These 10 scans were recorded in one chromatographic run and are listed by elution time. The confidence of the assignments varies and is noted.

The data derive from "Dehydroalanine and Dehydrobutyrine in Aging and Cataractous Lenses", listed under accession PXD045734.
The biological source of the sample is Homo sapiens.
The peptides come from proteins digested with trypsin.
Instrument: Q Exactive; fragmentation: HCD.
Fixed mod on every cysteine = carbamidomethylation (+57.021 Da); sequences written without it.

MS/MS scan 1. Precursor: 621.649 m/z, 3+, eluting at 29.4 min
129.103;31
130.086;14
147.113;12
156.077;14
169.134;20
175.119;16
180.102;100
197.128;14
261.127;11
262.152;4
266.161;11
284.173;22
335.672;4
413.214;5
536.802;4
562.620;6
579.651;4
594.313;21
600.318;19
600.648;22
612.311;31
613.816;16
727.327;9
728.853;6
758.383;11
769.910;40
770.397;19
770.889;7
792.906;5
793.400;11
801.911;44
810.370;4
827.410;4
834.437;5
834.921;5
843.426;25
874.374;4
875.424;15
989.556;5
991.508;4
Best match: LM(ox)SFRPIKM(ox)DAQEHK, 0.99
Ions assigned:
129.103;31 = y(1)-18
130.086;14 = y(1)-17
147.113;12 = y(1)
156.077;14 = unassigned
169.134;20 = unassigned
175.119;16 = unassigned
180.102;100 = unassigned
197.128;14 = b(2)-64
261.127;11 = b(2)
262.152;4 = unassigned
266.161;11 = y(2)-18
284.173;22 = y(2)
335.672;4 = unassigned
413.214;5 = y(3)
536.802;4 = unassigned
562.620;6 = unassigned
579.651;4 = unassigned
594.313;21 = unassigned
600.318;19 = precursor-64^3
600.648;22 = precursor-64^3 13C
612.311;31 = y(5)
613.816;16 = unassigned
727.327;9 = y(6)
728.853;6 = unassigned
758.383;11 = y(12)^2
769.910;40 = y(13)-64^2
770.397;19 = unassigned
770.889;7 = unassigned
792.906;5 = y(13)-18^2
793.400;11 = y(13)-17^2
801.911;44 = y(13)^2
810.370;4 = y(7)-64
827.410;4 = unassigned
834.437;5 = unassigned
834.921;5 = unassigned
843.426;25 = y(14)-64^2
874.374;4 = y(7)
875.424;15 = y(14)^2
989.556;5 = b(8)
991.508;4 = unassigned

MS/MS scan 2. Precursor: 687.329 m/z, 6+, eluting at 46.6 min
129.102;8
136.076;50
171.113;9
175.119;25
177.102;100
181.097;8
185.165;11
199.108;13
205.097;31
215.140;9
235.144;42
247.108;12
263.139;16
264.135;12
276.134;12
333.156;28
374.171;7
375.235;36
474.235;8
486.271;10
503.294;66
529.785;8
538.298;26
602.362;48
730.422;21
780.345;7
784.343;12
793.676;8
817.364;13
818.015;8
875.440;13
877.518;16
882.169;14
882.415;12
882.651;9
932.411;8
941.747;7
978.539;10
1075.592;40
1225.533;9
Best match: GFQYVLECDHHSGDYKHFREWGSHAPTFQVQSIR, 0.90
Ions assigned:
129.102;8 = unassigned
136.076;50 = Imm-Y
171.113;9 = int. PT-28
175.119;25 = y(1)
177.102;100 = a(2)
181.097;8 = int. PT-18
185.165;11 = unassigned
199.108;13 = int. PT
205.097;31 = b(2)
215.140;9 = unassigned
235.144;42 = int. YV-28
247.108;12 = unassigned
263.139;16 = int. YV
264.135;12 = unassigned
276.134;12 = int. FQ
333.156;28 = b(3)
374.171;7 = unassigned
375.235;36 = y(3)
474.235;8 = int. PTFQ
486.271;10 = y(4)-17
503.294;66 = y(4)
529.785;8 = y(9)-17^2
538.298;26 = y(9)^2
602.362;48 = y(5)
730.422;21 = y(6)
780.345;7 = unassigned
784.343;12 = unassigned
793.676;8 = unassigned
817.364;13 = unassigned
818.015;8 = unassigned
875.440;13 = unassigned
877.518;16 = unassigned
882.169;14 = unassigned
882.415;12 = unassigned
882.651;9 = unassigned
932.411;8 = unassigned
941.747;7 = unassigned
978.539;10 = y(8)
1075.592;40 = y(9)
1225.533;9 = unassigned

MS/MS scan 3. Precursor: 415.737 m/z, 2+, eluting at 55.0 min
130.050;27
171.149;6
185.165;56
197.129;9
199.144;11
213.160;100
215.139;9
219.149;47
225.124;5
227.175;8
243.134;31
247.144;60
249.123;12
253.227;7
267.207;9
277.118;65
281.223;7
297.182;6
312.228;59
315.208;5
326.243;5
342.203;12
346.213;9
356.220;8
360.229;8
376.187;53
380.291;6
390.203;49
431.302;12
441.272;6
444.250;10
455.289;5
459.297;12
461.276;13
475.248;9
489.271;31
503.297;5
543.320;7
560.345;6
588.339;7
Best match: none found

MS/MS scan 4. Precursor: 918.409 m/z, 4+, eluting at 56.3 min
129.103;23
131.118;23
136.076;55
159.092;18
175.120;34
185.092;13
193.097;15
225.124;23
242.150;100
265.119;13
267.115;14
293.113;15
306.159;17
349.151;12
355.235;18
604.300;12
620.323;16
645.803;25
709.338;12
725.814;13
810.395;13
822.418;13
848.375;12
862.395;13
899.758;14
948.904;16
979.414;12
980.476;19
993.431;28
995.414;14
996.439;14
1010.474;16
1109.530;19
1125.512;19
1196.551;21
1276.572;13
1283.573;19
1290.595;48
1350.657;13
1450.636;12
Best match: IQIFEKGDFSGQMYETTEDCPSIM(ox)EQFHMR, 0.45; else IQIFEKGDFSGQM(ox)YETTEDCPSIMEQFHMR, 0.10
Ions assigned (first sequence):
129.103;23 = unassigned
131.118;23 = unassigned
136.076;55 = Imm-Y
159.092;18 = unassigned
175.120;34 = y(1)
185.092;13 = unassigned
193.097;15 = unassigned
225.124;23 = b(2)-17
242.150;100 = b(2)
265.119;13 = unassigned
267.115;14 = unassigned
293.113;15 = unassigned
306.159;17 = y(2)
349.151;12 = unassigned
355.235;18 = b(3)
604.300;12 = unassigned
620.323;16 = unassigned
645.803;25 = unassigned
709.338;12 = unassigned
725.814;13 = unassigned
810.395;13 = unassigned
822.418;13 = unassigned
848.375;12 = unassigned
862.395;13 = unassigned
899.758;14 = unassigned
948.904;16 = unassigned
979.414;12 = unassigned
980.476;19 = unassigned
993.431;28 = unassigned
995.414;14 = unassigned
996.439;14 = unassigned
1010.474;16 = unassigned
1109.530;19 = unassigned
1125.512;19 = unassigned
1196.551;21 = unassigned
1276.572;13 = unassigned
1283.573;19 = unassigned
1290.595;48 = unassigned
1350.657;13 = b(12)
1450.636;12 = unassigned
Further peaks fit a co-eluting peptide: LPSNVDQSALSCSLSADGMLTFCGPK, 3+, precursor 919.10. Ions: y(6) 709.338, y(7) 822.418, y(9) 1010.474, y(10) 1125.512, y(11) 1196.551, y(12) 1283.573

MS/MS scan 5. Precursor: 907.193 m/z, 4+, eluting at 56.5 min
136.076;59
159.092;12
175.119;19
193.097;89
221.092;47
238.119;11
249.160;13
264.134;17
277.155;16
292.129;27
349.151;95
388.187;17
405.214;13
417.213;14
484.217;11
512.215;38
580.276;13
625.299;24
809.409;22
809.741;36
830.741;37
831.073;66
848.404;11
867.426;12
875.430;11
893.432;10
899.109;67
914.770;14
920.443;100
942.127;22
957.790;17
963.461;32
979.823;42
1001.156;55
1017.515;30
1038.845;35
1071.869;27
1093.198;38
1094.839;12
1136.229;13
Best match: GYQYLLEPGDFRHWNEWGAFQPQM(ox)QSLRR, 0.85
Ions assigned:
136.076;59 = Imm-Y
159.092;12 = Imm-W
175.119;19 = y(1)
193.097;89 = a(2)
221.092;47 = b(2)
238.119;11 = unassigned
249.160;13 = int. YL-28
264.134;17 = int. YQ-28
277.155;16 = int. YL
292.129;27 = int. YQ
349.151;95 = b(3)
388.187;17 = unassigned
405.214;13 = int. QYL
417.213;14 = unassigned
484.217;11 = a(4)
512.215;38 = b(4)
580.276;13 = unassigned
625.299;24 = b(5)
809.409;22 = unassigned
809.741;36 = unassigned
830.741;37 = y(19)^3
831.073;66 = y(19)^3 13C
848.404;11 = unassigned
867.426;12 = b(7)
875.430;11 = y(14)^2
893.432;10 = unassigned
899.109;67 = unassigned
914.770;14 = unassigned
920.443;100 = y(22)^3
942.127;22 = unassigned
957.790;17 = unassigned
963.461;32 = y(23)^3
979.823;42 = unassigned
1001.156;55 = y(24)^3
1017.515;30 = unassigned
1038.845;35 = y(25)^3
1071.869;27 = unassigned
1093.198;38 = y(26)^3
1094.839;12 = unassigned
1136.229;13 = unassigned

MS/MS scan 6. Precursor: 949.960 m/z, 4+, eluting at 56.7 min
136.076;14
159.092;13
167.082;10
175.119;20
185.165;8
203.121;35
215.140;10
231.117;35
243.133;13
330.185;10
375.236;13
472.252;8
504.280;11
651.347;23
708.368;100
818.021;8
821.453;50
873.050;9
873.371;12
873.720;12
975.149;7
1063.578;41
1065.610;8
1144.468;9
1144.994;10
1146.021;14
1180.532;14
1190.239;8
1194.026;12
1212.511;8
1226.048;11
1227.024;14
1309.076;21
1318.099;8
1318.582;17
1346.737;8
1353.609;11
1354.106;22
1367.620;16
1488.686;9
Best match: MVVWDEDGFQGRRHEFTAECPSVLELGFETVR, 0.90
Ions assigned:
136.076;14 = unassigned
159.092;13 = Imm-W
167.082;10 = unassigned
175.119;20 = y(1)
185.165;8 = unassigned
203.121;35 = a(2)
215.140;10 = int. LE-28
231.117;35 = b(2)
243.133;13 = int. LE
330.185;10 = b(3)
375.236;13 = y(3)
472.252;8 = unassigned
504.280;11 = y(4)
651.347;23 = y(5)
708.368;100 = y(6)
818.021;8 = unassigned
821.453;50 = y(7)
873.050;9 = unassigned
873.371;12 = unassigned
873.720;12 = unassigned
975.149;7 = unassigned
1063.578;41 = y(9)
1065.610;8 = unassigned
1144.468;9 = unassigned
1144.994;10 = unassigned
1146.021;14 = b(19)^2
1180.532;14 = unassigned
1190.239;8 = unassigned
1194.026;12 = unassigned
1212.511;8 = unassigned
1226.048;11 = b(20)^2
1227.024;14 = unassigned
1309.076;21 = b(22)-18^2
1318.099;8 = unassigned
1318.582;17 = unassigned
1346.737;8 = y(12)
1353.609;11 = unassigned
1354.106;22 = unassigned
1367.620;16 = b(23)^2
1488.686;9 = b(25)^2

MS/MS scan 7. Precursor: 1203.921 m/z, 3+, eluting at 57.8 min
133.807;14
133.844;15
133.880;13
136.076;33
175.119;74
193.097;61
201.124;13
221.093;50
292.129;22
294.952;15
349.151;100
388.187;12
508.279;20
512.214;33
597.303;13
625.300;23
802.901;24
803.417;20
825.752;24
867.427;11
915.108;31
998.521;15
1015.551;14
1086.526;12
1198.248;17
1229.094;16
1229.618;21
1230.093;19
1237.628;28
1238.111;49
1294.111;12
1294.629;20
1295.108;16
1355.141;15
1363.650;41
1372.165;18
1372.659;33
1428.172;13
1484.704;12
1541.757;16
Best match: GYQYLLEPGDFRHWNEWGAFQPQMQSLRR, 0.90
Ions assigned:
133.807;14 = unassigned
133.844;15 = unassigned
133.880;13 = unassigned
136.076;33 = Imm-Y
175.119;74 = y(1)
193.097;61 = a(2)
201.124;13 = int. SL
221.093;50 = b(2)
292.129;22 = int. YQ
294.952;15 = unassigned
349.151;100 = b(3)
388.187;12 = unassigned
508.279;20 = y(8)^2
512.214;33 = b(4)
597.303;13 = a(5)
625.300;23 = b(5)
802.901;24 = y(13)^2
803.417;20 = unassigned
825.752;24 = unassigned
867.427;11 = b(7)
915.108;31 = unassigned
998.521;15 = y(8)-17
1015.551;14 = y(8)
1086.526;12 = unassigned
1198.248;17 = precursor-17^3
1229.094;16 = y(19)-17^2
1229.618;21 = unassigned
1230.093;19 = unassigned
1237.628;28 = unassigned
1238.111;49 = unassigned
1294.111;12 = unassigned
1294.629;20 = unassigned
1295.108;16 = y(20)^2
1355.141;15 = unassigned
1363.650;41 = y(22)-17^2
1372.165;18 = y(22)^2
1372.659;33 = y(22)^2 13C
1428.172;13 = y(23)-17^2
1484.704;12 = y(24)-17^2
1541.757;16 = unassigned

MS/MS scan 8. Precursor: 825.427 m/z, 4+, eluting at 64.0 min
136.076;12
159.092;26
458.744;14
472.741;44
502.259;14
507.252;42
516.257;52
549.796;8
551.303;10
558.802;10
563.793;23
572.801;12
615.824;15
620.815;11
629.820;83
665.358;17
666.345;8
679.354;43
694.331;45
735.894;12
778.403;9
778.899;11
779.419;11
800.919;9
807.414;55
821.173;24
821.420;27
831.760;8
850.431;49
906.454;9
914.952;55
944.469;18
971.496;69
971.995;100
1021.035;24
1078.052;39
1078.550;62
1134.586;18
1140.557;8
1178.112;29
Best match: FRFNEIHSLNVLEGSWVLYELSNYRGR, 0.90
Ions assigned:
136.076;12 = Imm-Y
159.092;26 = Imm-W
458.744;14 = unassigned
472.741;44 = b(7)^2
502.259;14 = unassigned
507.252;42 = b(8)-18^2
516.257;52 = b(8)^2
549.796;8 = unassigned
551.303;10 = y(4)
558.802;10 = unassigned
563.793;23 = b(9)-18^2
572.801;12 = b(9)^2
615.824;15 = unassigned
620.815;11 = b(10)-18^2
629.820;83 = b(10)^2
665.358;17 = unassigned
666.345;8 = unassigned
679.354;43 = b(11)^2
694.331;45 = b(5)
735.894;12 = b(12)^2
778.403;9 = y(12)^2
778.899;11 = y(12)^2 13C
779.419;11 = a(6)
800.919;9 = unassigned
807.414;55 = b(6)
821.173;24 = precursor-17^4
821.420;27 = precursor-17^4 13C
831.760;8 = unassigned
850.431;49 = y(14)^2
906.454;9 = unassigned
914.952;55 = y(15)^2
944.469;18 = b(7)
971.496;69 = y(16)^2
971.995;100 = y(16)^2 13C
1021.035;24 = y(17)^2
1078.052;39 = y(18)^2
1078.550;62 = y(18)^2 13C
1134.586;18 = y(19)^2
1140.557;8 = unassigned
1178.112;29 = y(20)^2

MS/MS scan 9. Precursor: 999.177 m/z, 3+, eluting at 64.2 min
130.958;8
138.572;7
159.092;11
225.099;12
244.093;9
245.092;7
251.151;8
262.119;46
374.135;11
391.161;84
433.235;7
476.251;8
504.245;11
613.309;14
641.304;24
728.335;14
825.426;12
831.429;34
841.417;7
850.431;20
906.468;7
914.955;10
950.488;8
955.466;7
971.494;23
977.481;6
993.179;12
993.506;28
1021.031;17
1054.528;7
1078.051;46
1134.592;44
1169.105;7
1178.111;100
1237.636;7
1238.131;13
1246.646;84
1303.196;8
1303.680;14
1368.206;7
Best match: FNEIHSLNVLEGSWVLYELSNYRGR, 0.90
Ions assigned:
130.958;8 = unassigned
138.572;7 = unassigned
159.092;11 = Imm-W
225.099;12 = int. HS
244.093;9 = int. NE
245.092;7 = b(2)-17
251.151;8 = int. IH
262.119;46 = b(2)
374.135;11 = b(3)-17
391.161;84 = b(3)
433.235;7 = y(7)^2
476.251;8 = a(4)
504.245;11 = b(4)
613.309;14 = a(5)
641.304;24 = b(5)
728.335;14 = b(6)
825.426;12 = unassigned
831.429;34 = unassigned
841.417;7 = b(7)
850.431;20 = y(14)^2
906.468;7 = unassigned
914.955;10 = y(15)^2
950.488;8 = unassigned
955.466;7 = b(8)
971.494;23 = y(16)^2
977.481;6 = y(8)-17
993.179;12 = precursor-18^3
993.506;28 = precursor-17^3
1021.031;17 = y(17)^2
1054.528;7 = b(9)
1078.051;46 = y(18)^2
1134.592;44 = y(19)^2
1169.105;7 = y(20)-18^2
1178.111;100 = y(20)^2
1237.636;7 = y(21)-18^2
1238.131;13 = y(21)-17^2
1246.646;84 = y(21)^2
1303.196;8 = unassigned
1303.680;14 = unassigned
1368.206;7 = unassigned

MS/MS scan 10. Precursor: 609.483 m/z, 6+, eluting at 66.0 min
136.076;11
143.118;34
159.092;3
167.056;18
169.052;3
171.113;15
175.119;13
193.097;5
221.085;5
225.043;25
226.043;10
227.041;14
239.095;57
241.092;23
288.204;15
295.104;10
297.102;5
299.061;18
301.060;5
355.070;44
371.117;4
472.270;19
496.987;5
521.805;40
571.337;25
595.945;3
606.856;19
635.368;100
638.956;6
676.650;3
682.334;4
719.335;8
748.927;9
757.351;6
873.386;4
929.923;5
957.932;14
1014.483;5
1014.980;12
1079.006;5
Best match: GLENTLHDAKHWHDMELQNLGAVVGRLEAELR, 0.90
Ions assigned:
136.076;11 = unassigned
143.118;34 = a(2)
159.092;3 = Imm-W
167.056;18 = unassigned
169.052;3 = unassigned
171.113;15 = b(2)
175.119;13 = y(1)
193.097;5 = unassigned
221.085;5 = unassigned
225.043;25 = unassigned
226.043;10 = unassigned
227.041;14 = unassigned
239.095;57 = unassigned
241.092;23 = unassigned
288.204;15 = y(2)
295.104;10 = unassigned
297.102;5 = unassigned
299.061;18 = unassigned
301.060;5 = unassigned
355.070;44 = unassigned
371.117;4 = unassigned
472.270;19 = y(8)^2
496.987;5 = unassigned
521.805;40 = y(9)^2
571.337;25 = y(10)^2
595.945;3 = b(15)^3
606.856;19 = y(11)^2
635.368;100 = y(12)^2
638.956;6 = b(16)^3
676.650;3 = b(17)^3
682.334;4 = unassigned
719.335;8 = b(18)^3
748.927;9 = y(14)^2
757.351;6 = b(19)^3
873.386;4 = unassigned
929.923;5 = unassigned
957.932;14 = b(16)^2
1014.483;5 = b(17)^2
1014.980;12 = b(17)^2 13C
1079.006;5 = unassigned